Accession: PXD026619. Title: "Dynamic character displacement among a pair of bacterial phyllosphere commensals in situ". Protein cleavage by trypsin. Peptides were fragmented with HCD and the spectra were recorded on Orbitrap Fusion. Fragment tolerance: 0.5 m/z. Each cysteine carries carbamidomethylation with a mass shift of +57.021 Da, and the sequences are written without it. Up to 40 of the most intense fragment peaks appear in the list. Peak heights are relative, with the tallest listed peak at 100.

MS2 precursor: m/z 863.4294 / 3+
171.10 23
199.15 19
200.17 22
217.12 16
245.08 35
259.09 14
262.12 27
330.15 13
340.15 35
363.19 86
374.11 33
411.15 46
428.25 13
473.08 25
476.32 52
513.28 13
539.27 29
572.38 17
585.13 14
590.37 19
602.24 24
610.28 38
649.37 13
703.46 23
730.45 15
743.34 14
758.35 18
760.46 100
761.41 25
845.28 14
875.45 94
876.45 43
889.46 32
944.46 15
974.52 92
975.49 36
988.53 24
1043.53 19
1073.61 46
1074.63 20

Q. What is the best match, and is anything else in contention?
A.
- TDLSNAGADVVDEEVVVDGNLITSR (99%)

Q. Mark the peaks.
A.
b2-H2O 199.15
b2 217.12
y2-NH3 245.08
y2 262.12
b3 330.15
y3 363.19
y4 476.32
y5-NH3 572.38
b6 602.24
y6 703.46
b8 730.45
y7-NH3 743.34
b15++ 758.35
y7 760.46
y7 isotope 761.41
b9 845.28
y8 875.45
y8 isotope 876.45
b10 944.46
y9 974.52
y9 isotope 975.49
b11 1043.53
y10 1073.61
y10 isotope 1074.63